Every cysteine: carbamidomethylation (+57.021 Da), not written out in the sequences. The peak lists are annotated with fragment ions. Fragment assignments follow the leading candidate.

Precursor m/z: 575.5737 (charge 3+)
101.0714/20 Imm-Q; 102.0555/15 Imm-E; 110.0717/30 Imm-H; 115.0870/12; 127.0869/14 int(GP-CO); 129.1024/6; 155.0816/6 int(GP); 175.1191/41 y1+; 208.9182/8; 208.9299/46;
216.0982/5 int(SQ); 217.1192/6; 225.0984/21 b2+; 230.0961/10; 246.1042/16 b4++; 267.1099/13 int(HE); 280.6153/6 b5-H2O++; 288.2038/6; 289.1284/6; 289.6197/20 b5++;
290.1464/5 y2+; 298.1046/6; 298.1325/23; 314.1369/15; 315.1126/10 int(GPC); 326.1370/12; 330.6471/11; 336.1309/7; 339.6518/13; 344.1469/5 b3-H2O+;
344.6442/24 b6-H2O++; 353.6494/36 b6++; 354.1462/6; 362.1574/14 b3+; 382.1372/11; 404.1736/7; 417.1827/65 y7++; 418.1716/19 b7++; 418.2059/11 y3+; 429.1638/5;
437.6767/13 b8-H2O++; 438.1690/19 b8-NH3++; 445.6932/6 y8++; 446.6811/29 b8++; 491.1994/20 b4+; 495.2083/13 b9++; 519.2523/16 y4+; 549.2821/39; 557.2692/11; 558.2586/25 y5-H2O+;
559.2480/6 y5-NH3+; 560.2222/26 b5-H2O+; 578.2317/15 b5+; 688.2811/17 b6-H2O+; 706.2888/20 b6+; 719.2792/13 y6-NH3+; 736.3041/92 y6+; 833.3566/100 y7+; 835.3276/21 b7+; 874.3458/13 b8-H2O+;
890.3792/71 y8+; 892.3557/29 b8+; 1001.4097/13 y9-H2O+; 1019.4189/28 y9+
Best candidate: HSHESQEGPCGTQDR [99%]
Chemical formula: C66H101N25O28S
Calculated monoisotopic mass: 1723.6969 Da
Precursor error: +1.4 ppm
Matched intensity: 79%
Bonds covered: 12 of 14
Residues whose order the peaks leave open: H1-S2, C10-G11

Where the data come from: The biological material was derived from Homo sapiens. Conditions of this sample: material: stimulated saliva; extract: LysC and trypsin digest; method: nano-LC C18 reversed phase, Q Exactive HF, top12 DDA HCD. Digested with trypsin. The fragmentation method was HCD.